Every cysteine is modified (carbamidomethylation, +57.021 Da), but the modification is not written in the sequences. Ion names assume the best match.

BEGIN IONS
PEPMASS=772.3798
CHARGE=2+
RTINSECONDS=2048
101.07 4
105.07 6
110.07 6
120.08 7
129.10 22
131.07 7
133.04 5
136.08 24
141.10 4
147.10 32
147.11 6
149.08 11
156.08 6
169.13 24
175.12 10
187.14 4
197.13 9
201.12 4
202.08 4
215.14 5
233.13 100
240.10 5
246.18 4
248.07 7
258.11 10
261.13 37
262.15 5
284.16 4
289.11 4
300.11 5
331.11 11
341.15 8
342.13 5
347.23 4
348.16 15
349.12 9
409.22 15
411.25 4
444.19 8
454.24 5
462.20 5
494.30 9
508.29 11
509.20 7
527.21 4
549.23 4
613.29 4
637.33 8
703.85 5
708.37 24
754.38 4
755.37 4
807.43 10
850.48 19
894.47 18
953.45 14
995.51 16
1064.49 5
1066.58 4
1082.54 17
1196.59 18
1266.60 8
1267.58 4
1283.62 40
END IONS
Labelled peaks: 233.13 a2; 1283.62 y12; 261.13 b2; 708.37 y6; 894.47 y8; 1196.59 y11; 1082.54 y10; 995.51 y9; 348.16 b3; 409.22 y3; 508.29 y4; 175.12 y1; 807.43 y7; 197.13 b2-CH4SO; 444.19 b4-H2O; 1266.60 y12-NH3; 637.33 y5; 120.08 imm(F); 462.20 b4; 262.15 y2; 202.08 internal SN; 284.16 b3-CH4SO; 549.23 b5; 289.11 internal SNS; 201.12 internal IS
Candidate: M[+15.9949]ISNSTSVAEVFSR, 0.90
Mods: oxidation on M1; Formula: C64H106N18O24S; Mass error: +6.6 ppm; Measured neutral mass: 1542.745 Da; Cleavage: one end was not made by the enzyme

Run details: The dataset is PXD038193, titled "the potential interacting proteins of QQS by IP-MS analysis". Sampled organism(s): Arabidopsis thaliana. The sample: material: anthers; time: flower stage 12-15; genotype: QQS overexpression (35S:QQS-GFP); extract: anti-GFP immunoprecipitation. The sample was digested using trypsin. MS2 spectra: HCD, acquired on LTQ.